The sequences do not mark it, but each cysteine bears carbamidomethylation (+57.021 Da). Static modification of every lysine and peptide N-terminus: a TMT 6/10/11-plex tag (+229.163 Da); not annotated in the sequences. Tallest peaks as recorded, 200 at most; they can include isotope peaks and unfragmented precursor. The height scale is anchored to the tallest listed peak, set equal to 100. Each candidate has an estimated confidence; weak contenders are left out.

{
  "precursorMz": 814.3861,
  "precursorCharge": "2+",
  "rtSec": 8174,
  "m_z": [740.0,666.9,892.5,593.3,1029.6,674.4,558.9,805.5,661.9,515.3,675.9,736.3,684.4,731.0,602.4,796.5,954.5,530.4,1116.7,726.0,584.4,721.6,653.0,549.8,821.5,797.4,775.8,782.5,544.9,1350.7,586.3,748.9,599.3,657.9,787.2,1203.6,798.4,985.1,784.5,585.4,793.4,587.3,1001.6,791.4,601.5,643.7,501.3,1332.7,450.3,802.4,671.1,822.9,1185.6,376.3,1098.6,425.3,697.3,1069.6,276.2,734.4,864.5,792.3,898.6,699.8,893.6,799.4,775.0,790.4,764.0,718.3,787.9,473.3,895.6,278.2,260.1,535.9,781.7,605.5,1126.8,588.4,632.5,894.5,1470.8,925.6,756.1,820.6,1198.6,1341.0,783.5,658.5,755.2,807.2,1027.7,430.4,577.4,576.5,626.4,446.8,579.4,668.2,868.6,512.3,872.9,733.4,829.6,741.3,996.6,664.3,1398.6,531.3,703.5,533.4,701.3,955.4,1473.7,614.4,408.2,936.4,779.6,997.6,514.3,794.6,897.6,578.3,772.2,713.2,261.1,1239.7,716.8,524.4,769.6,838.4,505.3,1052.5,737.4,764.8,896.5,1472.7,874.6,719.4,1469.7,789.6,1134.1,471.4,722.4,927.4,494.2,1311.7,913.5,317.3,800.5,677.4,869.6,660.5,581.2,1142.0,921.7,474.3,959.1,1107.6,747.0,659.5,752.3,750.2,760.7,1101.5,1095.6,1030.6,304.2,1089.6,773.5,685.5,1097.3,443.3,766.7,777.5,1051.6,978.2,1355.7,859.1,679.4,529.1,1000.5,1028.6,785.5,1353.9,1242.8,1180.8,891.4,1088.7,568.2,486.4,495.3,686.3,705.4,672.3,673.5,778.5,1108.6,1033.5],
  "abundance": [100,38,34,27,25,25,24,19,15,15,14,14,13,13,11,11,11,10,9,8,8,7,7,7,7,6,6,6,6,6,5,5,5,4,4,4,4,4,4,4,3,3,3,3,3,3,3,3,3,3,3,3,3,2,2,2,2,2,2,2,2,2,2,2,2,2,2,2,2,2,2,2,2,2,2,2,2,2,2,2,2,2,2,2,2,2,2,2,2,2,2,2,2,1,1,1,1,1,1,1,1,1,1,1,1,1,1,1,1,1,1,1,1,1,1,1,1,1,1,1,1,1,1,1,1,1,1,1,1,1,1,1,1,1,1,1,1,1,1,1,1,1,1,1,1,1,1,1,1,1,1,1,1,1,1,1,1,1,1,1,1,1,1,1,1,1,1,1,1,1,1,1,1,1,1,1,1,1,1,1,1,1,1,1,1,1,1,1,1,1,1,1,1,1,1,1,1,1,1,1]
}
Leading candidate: SIEDFAHSSFQM (99%)
Modified residues: only the fixed ones; Formula: C69[13C]4H107N16[15N]O23S; Calculated mass: 1626.7551 Da; Precursor mass error: +1.6 ppm; Share of listed intensity explained: 55%; Backbone bonds with an ion: 9 of 11; Protein: Isocitrate dehydrogenase [NADP] cytoplasmic (IDH1, O75874); Protein positions: 188-199; Protein's organism: Homo sapiens; Cleavage: one end was not made by the enzyme; Residues whose order the peaks leave open: S1-E3
Peak labels:
425.3: y3
515.3: b7++
558.9: b8++
593.3: b9-H2O++
599.3: y5
602.4: b9++
666.9: b10-H2O++
674.4: b4
675.9: b10++
731.0: b11-H2O++
736.3: y6
737.4: y6 isotope
740.0: b11++
805.5: precursor-H2O++
821.5: b5
864.5: a6
892.5: b6
893.6: b6 isotope
954.5: y8
955.4: y8 isotope
1001.6: a7
1029.6: b7
1030.6: b7 isotope
1069.6: y9
1098.6: b8-H2O
1116.7: b8
1185.6: b9-H2O
1203.6: b9
1332.7: b10-H2O
1350.7: b10

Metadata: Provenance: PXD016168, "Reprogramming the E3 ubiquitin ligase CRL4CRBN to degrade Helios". The sample was obtained from Homo sapiens. Proteins were proteolysed with trypsin. Acquired on Orbitrap Fusion Lumos with CID. Expect fragment mass errors of up to 0.5 m/z.